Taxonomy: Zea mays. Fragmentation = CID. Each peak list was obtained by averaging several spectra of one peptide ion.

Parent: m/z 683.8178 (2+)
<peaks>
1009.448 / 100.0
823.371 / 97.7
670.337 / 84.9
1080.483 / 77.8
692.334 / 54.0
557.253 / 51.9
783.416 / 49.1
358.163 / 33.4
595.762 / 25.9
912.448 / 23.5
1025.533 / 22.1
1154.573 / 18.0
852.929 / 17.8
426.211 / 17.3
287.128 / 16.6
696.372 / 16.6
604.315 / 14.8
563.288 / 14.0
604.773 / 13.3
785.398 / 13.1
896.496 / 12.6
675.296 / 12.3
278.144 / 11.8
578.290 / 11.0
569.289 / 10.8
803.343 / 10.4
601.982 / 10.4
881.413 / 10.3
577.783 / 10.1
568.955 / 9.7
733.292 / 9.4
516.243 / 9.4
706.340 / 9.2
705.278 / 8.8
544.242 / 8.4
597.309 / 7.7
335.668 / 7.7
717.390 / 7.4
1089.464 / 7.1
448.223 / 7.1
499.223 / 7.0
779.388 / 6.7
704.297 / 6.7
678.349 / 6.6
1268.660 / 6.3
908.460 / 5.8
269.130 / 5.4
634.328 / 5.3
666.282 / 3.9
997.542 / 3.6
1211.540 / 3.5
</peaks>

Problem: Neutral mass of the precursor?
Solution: A neutral mass of 1365.621 Da follows from (m/z − 1.00728) × 2.

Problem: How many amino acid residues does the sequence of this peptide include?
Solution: Its length is 11 residues.

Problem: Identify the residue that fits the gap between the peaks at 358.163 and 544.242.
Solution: That is a gap of 186.079, so it matches tryptophan (W) (residue mass 186.079).

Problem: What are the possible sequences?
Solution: ASQAWMEWVMK
Certainty: 99%

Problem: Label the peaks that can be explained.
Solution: 1009.448 (y7) | 823.371 (y6) | 1080.483 (y8) | 692.334 (y5) | 358.163 (b4) | 595.762 (y9-H2O++) | 287.128 (b3) | 563.288 (y4) | 604.773 (y9++) | 278.144 (y2) | 516.243 (a5) | 544.242 (b5) | 1089.464 (b9)

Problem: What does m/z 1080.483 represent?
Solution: Peak m/z 1080.483 -> y8: the last 8 residues (AWMEWVMK), charge 1+.

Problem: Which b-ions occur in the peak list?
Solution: b3, b4, b5 and b9.

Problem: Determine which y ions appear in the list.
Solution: y2, y4, y5, y6, y7, y8 and y9.